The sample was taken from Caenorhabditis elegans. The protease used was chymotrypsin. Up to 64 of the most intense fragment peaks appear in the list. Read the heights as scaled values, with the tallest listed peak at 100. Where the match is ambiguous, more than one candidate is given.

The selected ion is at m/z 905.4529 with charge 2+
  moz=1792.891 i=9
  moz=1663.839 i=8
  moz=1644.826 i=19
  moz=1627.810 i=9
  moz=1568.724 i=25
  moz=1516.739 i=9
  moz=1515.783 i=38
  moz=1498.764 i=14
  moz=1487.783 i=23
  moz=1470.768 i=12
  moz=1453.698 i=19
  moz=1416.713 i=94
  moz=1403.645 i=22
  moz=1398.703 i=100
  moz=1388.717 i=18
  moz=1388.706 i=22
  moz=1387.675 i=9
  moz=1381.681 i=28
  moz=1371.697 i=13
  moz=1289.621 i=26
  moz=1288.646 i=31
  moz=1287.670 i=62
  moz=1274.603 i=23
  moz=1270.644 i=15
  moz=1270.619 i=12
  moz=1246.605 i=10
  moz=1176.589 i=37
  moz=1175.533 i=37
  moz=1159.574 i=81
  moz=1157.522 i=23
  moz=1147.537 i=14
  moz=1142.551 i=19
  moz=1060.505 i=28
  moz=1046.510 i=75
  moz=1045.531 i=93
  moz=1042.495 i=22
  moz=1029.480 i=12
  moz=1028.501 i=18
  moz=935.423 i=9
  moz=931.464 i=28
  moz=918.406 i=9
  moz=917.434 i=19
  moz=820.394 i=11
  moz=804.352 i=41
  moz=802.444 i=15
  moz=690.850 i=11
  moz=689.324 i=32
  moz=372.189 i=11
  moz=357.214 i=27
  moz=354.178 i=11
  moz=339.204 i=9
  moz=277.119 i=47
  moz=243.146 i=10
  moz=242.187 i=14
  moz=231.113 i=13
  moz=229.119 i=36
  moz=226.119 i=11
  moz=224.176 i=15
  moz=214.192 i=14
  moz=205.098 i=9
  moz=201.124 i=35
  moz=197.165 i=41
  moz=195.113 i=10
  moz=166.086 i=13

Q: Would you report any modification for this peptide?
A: Nope.

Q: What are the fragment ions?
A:
  166.086 y1 +F
  1453.698 y13
  1568.724 y14 +D
  242.187 b2 +KI
  357.214 b3 +D
  802.444 b7
  1045.531 b10 +AGD
  1159.574 b11 +N
  1287.670 b12 +K
  1416.713 b13 +E
  1515.783 b14 +V
  1644.826 b15 +E
  277.119 y2-18
  1147.537 y10-17
  224.176 b2-18
  339.204 b3-18
  1028.501 b10-17
  1142.551 b11-17
  1270.644 b12-17
  1398.703 b13-18
  1498.764 b14-17
  1627.810 b15-17
  214.192 a2
  1388.717 a13
  1487.783 a14
  201.124 int. ID-28
  229.119 int. ID
  243.146 int. NK
  354.178 int. NKE-18
  372.189 int. NKE

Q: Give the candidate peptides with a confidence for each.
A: KIDSTTRAGDNKEVEF
P(correct): 0.99

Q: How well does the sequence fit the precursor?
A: Theoretical m/z 905.4525; mass error +0.4 ppm.

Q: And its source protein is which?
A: Probable voltage-dependent anion-selective channel (vdac-1, Q21752), residues 27 to 42.

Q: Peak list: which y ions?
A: y1, y13 and y14.